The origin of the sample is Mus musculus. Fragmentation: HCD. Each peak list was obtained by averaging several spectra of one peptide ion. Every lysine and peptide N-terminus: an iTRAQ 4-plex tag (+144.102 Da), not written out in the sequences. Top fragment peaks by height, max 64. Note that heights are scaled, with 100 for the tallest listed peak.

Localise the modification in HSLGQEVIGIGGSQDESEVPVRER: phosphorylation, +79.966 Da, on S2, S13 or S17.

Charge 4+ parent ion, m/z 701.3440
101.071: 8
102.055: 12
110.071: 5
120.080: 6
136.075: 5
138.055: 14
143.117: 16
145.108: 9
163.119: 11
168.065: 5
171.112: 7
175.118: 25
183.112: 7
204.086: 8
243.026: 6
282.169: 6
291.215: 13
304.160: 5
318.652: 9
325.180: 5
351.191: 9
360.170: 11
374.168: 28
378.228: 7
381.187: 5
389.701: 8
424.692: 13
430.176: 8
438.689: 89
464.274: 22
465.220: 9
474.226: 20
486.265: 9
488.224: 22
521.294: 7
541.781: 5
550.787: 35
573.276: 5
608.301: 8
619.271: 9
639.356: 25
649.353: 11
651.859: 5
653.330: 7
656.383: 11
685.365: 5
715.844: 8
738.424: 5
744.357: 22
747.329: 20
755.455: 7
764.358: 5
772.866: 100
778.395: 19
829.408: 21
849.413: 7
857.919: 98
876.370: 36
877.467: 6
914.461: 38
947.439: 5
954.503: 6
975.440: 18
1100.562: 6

The ion evidence from b6++ at 438.689, y14++ at 772.866 and y16++ at 857.919 matches a modified S2 and not a modification on S13. Compatible with b6++ at 438.689, y14++ at 772.866 and y16++ at 857.919: S2. Not compatible: S17. Localized to S2: HS(+79.97)LGQEVIGIGGSQDESEVPVRER.

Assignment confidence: 99%
Fragment matches: 175.118 is y1, 304.160 is y2, 656.383 is y5, 755.455 is y6, 378.228 is y6++, 486.265 is y8++, 1100.562 is y9, 550.787 is y9++, 608.301 is y10++, 715.844 is y12++, 744.357 is y13++, 772.866 is y14++, 829.408 is y15++, 857.919 is y16++, 914.461 is y17++, 282.169 is b1, 619.271 is b4, 747.329 is b5, 374.168 is b5++, 876.370 is b6, 438.689 is b6++, 975.440 is b7, 488.224 is b7++, 573.276 is b9++, 639.356 is y5-NH3, 738.424 is y6-NH3, 954.503 is y8-NH3, 541.781 is y9-H2O++, 764.358 is y14-NH3++, 849.413 is y16-NH3++, 351.191 is b2-H3PO4, 464.274 is b3-H3PO4, 521.294 is b4-H3PO4, 649.353 is b5-H3PO4, 325.180 is b5-H3PO4++, 778.395 is b6-H3PO4, 389.701 is b6-H3PO4++, 430.176 is b6-NH3++, 877.467 is b7-H3PO4, 947.439 is a7, 143.117 is internal LG-CO, 171.112 is internal LG, 101.071 is Imm-Q, 102.055 is Imm-E, 110.071 is Imm-H, 145.108 is whole tag